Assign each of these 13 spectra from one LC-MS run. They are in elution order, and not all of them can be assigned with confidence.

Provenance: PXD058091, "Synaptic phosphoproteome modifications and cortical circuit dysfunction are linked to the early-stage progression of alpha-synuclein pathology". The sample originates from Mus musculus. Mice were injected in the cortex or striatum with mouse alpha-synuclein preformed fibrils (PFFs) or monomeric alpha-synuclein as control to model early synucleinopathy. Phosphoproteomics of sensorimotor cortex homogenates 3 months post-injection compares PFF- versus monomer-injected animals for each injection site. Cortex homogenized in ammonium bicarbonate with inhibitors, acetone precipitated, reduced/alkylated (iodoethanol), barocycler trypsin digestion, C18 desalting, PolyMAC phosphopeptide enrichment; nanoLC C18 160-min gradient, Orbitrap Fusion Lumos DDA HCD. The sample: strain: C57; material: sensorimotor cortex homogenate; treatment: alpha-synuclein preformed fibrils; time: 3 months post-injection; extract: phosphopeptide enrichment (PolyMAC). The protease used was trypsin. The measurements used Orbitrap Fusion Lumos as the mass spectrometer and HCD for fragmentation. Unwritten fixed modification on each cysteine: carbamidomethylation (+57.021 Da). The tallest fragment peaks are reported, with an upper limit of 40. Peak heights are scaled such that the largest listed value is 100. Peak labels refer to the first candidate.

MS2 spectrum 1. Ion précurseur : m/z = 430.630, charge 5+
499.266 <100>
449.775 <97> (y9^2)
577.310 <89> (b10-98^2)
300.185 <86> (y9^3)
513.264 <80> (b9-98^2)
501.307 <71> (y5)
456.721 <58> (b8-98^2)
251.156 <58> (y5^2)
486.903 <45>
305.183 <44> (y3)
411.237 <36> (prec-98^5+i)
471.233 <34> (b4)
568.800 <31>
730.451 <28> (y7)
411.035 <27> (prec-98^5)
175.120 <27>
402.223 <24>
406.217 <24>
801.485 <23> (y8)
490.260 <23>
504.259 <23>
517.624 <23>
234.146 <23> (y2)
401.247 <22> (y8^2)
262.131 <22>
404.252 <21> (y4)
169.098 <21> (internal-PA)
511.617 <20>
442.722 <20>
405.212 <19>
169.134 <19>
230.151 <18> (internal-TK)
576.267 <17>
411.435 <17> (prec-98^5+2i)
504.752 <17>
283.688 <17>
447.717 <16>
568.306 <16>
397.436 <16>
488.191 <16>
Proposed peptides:
1. QRADS(ph)RESLKPATKPVASK - 0.60
2. QRADSRES(ph)LKPATKPVASK - 0.40
Localization is not certain.
Organism: Mus musculus
Precursor neutral mass: 2148.114 Da

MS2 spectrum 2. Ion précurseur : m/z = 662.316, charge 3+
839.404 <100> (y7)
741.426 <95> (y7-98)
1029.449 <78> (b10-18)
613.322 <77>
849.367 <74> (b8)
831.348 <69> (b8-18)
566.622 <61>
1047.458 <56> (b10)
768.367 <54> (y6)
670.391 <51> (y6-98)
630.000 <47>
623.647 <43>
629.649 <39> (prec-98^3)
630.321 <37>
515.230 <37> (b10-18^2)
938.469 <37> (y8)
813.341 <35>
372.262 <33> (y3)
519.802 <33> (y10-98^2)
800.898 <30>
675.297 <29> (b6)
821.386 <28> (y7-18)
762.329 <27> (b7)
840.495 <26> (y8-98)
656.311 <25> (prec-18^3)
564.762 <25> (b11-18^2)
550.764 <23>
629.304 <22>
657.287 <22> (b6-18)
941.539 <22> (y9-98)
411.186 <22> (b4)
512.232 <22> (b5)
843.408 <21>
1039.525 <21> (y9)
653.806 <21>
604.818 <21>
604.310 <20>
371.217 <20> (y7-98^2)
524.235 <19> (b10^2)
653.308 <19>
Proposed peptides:
1. AAMHTYSSPTVATQS(ph)PKK - 0.98
Formula: C82H134N23O30PS
Calculated mass: 1983.9125 Da
Backbone bonds with an ion: 10 of 17
Organism: Mus musculus
Precursor neutral mass: 1983.926 Da

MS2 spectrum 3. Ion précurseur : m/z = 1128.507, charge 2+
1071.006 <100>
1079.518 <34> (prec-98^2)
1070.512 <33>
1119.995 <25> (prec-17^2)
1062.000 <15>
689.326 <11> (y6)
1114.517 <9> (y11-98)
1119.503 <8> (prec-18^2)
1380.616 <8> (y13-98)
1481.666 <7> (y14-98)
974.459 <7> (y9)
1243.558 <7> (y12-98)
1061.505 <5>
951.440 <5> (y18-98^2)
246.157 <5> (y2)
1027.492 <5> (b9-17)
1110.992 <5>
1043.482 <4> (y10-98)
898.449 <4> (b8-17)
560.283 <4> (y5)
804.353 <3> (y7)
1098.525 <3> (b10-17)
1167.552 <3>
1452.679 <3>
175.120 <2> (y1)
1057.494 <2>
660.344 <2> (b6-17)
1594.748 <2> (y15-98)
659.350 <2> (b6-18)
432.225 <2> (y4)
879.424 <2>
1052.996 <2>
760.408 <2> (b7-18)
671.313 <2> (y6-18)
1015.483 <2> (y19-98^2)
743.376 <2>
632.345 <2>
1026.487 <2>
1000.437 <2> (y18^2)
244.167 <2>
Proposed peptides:
1. QKGSYLTHEAS(ph)GLDEQGEAR - 0.99
Formula: C90H143N28O38P
Calculated mass: 2254.9856 Da
Backbone bonds with an ion: 8 of 19
Organism: Mus musculus
Precursor neutral mass: 2254.999 Da

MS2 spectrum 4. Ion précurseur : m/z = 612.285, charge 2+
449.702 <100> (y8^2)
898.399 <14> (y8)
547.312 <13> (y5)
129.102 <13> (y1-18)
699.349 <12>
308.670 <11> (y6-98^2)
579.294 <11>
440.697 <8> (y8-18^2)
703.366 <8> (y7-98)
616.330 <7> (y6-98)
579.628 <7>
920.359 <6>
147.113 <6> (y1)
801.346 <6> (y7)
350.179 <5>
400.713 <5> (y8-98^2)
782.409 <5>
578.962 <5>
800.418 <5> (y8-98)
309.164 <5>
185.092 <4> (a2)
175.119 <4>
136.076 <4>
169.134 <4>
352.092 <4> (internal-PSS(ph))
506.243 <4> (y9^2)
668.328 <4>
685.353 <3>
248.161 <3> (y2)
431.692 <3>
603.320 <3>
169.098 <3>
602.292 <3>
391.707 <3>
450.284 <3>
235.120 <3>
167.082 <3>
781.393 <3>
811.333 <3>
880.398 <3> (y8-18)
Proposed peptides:
1. (pyro)-QTLPSS(ph)PTTTK - 0.98
Formula: C49H83N12O22P
Calculated mass: 1222.5482 Da
Backbone bonds with an ion: 6 of 10
Organism: Mus musculus
Precursor neutral mass: 1222.555 Da

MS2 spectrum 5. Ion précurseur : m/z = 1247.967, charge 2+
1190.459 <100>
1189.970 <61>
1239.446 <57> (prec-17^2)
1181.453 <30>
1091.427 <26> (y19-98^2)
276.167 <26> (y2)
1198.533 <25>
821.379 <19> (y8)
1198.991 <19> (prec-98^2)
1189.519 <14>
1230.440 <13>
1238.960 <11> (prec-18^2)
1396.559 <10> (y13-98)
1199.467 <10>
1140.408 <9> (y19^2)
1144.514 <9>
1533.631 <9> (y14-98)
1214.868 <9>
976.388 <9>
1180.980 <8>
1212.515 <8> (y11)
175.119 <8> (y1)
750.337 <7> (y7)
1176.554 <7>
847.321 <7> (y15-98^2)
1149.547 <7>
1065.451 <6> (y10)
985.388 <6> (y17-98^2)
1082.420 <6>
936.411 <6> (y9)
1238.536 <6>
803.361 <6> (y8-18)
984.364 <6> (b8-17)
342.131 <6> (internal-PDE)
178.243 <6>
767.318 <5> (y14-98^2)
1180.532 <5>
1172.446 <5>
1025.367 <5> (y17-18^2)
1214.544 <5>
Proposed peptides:
1. QSPDEFCHS(ph)DFEDASQGSDTR - 0.99
Formula: C97H140N29O45PS
Calculated mass: 2493.9016 Da
Backbone bonds with an ion: 8 of 20
Organism: Mus musculus
Precursor neutral mass: 2493.919 Da

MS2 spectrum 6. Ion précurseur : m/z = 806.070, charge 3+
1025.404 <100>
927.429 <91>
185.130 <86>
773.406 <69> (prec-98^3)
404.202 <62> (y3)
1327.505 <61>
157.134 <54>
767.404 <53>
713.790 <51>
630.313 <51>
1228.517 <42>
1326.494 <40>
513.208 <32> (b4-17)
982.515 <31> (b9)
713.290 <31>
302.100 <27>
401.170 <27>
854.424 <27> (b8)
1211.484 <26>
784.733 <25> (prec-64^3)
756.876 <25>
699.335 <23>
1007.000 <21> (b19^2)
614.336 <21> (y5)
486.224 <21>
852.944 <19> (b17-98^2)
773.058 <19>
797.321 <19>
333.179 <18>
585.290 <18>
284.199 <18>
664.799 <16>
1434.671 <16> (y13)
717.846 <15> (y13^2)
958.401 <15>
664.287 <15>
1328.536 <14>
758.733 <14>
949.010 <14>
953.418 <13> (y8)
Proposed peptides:
1. M(ox)ERPGPGIKPGEVVATS(ph)PLPCK - 0.50
2. M(ox)ERPGPGIKPGEVVAT(ph)SPLPCK - 0.05
Localization is not certain.
Precursor neutral mass: 2415.188 Da

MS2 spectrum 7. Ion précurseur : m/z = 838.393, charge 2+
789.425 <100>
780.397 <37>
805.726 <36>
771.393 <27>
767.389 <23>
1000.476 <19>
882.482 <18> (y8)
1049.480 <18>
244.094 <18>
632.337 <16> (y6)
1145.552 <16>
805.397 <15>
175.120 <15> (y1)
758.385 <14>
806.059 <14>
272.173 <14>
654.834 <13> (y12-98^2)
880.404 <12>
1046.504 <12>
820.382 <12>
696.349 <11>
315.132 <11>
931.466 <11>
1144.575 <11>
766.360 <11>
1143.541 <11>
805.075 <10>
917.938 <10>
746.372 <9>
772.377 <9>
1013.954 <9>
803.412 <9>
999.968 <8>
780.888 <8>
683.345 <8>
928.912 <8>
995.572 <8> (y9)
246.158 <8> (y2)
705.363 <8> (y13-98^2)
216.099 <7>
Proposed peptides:
1. APTS(ph)DEIHITVGEAR - 0.90
Formula: C67H111N20O28P
Calculated mass: 1674.7614 Da
Backbone bonds with an ion: 5 of 14
Organism: Mus musculus
Precursor neutral mass: 1674.771 Da

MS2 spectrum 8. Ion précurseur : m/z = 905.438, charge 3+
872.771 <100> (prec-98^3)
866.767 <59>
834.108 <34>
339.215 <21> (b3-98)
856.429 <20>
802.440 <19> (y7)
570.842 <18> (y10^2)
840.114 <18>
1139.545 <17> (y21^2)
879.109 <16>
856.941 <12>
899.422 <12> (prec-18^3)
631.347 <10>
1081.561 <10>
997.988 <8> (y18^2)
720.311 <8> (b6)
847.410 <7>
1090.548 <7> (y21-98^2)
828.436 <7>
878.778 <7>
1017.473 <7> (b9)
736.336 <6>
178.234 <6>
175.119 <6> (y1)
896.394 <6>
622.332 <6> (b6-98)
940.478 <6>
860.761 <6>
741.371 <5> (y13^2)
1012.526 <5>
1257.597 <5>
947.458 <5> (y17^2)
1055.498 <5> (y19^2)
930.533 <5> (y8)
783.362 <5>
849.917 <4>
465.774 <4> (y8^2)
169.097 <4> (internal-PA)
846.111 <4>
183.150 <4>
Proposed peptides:
1. RIS(ph)PADTPVSESSS(ph)PLKSEVLAQR - 0.55
2. RIS(ph)PADTPVSES(ph)SSPLKSEVLAQR - 0.15
3. RIS(ph)PADTPVSESS(ph)SPLKSEVLAQR - 0.15
Localization is not certain.
Organism: Mus musculus
Precursor neutral mass: 2713.292 Da

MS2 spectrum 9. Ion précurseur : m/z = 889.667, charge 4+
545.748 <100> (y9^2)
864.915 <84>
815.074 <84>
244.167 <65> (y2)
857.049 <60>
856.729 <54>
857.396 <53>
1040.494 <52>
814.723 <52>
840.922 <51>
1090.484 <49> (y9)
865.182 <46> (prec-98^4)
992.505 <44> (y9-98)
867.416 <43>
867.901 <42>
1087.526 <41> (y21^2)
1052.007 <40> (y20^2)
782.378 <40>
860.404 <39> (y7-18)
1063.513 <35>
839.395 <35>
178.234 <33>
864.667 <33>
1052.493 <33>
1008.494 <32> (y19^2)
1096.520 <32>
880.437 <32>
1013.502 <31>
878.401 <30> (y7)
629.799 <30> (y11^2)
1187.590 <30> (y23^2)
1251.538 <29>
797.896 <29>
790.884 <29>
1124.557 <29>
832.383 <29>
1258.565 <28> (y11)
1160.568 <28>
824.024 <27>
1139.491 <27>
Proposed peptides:
1. ADPTASCTSYQSLASSGSKPLTSPAPDS(ph)PEQIPK - 0.60
Precursor neutral mass: 3554.639 Da

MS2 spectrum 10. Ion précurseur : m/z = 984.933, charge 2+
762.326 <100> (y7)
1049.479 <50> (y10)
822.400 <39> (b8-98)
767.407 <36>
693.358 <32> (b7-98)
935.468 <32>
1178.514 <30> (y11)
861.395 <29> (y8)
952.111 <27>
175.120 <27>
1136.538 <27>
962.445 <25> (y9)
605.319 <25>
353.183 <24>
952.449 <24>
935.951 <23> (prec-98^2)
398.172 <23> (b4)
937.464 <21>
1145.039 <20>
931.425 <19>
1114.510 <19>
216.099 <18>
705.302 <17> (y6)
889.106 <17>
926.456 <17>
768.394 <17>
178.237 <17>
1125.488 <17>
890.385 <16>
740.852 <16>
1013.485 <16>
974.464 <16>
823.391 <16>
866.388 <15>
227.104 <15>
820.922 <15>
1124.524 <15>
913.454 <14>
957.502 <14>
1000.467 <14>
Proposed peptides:
1. (pyro)-QASQLS(ph)LESTVGPCGERS - 0.90
Formula: C76H126N23O34PS
Calculated mass: 1967.8296 Da
Backbone bonds with an ion: 7 of 17
Organism: Mus musculus
Precursor neutral mass: 1967.851 Da

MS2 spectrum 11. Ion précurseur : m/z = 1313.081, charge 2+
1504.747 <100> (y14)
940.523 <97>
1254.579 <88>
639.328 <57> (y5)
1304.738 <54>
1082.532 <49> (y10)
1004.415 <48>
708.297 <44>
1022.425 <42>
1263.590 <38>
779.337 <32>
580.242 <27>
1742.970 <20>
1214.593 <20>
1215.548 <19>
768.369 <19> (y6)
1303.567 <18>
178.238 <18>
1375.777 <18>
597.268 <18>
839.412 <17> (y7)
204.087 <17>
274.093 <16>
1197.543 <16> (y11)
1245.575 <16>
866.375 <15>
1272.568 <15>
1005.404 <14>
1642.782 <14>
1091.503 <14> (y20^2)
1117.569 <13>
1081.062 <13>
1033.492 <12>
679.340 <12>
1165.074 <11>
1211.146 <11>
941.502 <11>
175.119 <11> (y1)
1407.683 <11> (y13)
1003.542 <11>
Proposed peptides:
1. ETAAAHQASSS(ph)PPIDAATAEPYGFR - 0.40
2. ET(ph)AAAHQASSSPPIDAATAEPYGFR - 0.25
3. ETAAAHQAS(ph)SSPPIDAATAEPYGFR - 0.10
4. ETAAAHQASS(ph)SPPIDAATAEPYGFR - 0.10
Localization is not certain.
Organism: Mus musculus
Precursor neutral mass: 2624.147 Da

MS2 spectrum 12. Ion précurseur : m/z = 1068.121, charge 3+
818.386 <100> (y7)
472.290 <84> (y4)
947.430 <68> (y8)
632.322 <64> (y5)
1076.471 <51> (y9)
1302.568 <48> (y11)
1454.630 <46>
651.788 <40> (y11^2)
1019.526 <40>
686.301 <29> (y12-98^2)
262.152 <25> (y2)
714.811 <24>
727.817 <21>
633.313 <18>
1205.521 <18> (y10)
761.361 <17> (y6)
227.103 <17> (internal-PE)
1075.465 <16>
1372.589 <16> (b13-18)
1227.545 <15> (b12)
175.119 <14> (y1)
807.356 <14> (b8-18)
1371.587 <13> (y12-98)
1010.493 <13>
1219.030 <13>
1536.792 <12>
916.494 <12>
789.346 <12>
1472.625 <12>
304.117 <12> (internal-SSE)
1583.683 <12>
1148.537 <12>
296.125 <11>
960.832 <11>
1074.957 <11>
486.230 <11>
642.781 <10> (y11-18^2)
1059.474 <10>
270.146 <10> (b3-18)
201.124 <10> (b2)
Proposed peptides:
1. ISSESFSSLSSDYLETS(ph)PEEEGECPLSR - 0.98
Formula: C130H201N32O58PS
Calculated mass: 3201.3221 Da
Backbone bonds with an ion: 12 of 27
Organism: Mus musculus
Precursor neutral mass: 3201.341 Da

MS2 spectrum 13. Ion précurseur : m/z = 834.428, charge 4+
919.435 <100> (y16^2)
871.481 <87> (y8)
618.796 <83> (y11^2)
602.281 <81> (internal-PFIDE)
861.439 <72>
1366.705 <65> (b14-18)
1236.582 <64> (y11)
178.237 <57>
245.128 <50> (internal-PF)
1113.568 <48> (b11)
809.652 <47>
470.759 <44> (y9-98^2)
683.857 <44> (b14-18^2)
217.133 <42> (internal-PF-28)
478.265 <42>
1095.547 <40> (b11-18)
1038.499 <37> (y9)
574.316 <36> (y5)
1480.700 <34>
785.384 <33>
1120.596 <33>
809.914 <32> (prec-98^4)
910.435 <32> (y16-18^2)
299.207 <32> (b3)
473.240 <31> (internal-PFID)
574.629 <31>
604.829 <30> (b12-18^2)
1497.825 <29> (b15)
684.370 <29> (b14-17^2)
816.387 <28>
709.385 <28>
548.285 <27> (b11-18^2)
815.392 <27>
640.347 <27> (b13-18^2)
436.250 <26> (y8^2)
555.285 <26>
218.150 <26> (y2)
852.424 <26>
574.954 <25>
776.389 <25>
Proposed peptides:
1. KVAPLATTEDSLASIPFIDEPTS(ph)PSIDLQAK - 0.90
Formula: C145H237N34O53P
Calculated mass: 3333.6633 Da
Backbone bonds with an ion: 8 of 30
Organism: Mus musculus
Precursor neutral mass: 3333.683 Da